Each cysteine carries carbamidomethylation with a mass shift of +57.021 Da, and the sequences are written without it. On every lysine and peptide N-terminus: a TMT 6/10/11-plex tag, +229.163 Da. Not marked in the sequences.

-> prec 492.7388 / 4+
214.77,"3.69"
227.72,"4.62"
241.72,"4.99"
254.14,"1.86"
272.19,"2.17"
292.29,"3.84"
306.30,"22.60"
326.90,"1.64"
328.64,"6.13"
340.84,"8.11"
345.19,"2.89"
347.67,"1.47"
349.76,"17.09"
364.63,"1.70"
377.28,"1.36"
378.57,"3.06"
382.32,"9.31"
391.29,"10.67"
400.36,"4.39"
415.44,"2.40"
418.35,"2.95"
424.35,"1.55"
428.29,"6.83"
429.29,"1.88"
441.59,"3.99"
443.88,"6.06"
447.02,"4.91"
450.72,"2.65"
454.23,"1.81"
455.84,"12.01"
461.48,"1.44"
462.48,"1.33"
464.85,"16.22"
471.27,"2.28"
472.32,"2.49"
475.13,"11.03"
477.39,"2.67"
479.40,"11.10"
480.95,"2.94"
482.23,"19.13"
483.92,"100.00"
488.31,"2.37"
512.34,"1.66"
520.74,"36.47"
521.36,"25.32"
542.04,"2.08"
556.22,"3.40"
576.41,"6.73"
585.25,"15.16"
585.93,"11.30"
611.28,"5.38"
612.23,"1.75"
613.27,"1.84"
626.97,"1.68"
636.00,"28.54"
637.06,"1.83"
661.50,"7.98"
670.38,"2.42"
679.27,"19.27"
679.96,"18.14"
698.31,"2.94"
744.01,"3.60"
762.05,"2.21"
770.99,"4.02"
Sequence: DHESTEGPGTGQDRPR - 99%
Mods: only the fixed ones
Chemical formula: C76[13C]4H127N26[15N]O31
Theoretical neutral mass: 1966.9296 Da
Explained intensity: 39%
Interpreted peaks: b3++ at 306.30, b1+ at 345.19, b4++ at 349.76, y3+ at 428.29, y3+ M+1 at 429.29, y8++ at 443.88, b6++ at 464.85, b2+ at 482.23, y10++ at 520.74, y11++ at 585.25, b3+ at 611.28, b3+ M+1 at 612.23, y12++ at 636.00, y13++ at 679.27, b4+ at 698.31, y14++ at 744.01, b13++ at 770.99

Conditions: The sample was sourced from Rattus norvegicus. Sample conditions: strain: Han Wistar (RjHan:WI); time: 12 weeks on diet; diet: CDAA and CSAA animals mixed in one TMT plex. The proteins underwent trypsin digestion. Run on Orbitrap Fusion Lumos, fragmented with CID. Fragment masses are of low resolution, good to about 0.5 m/z.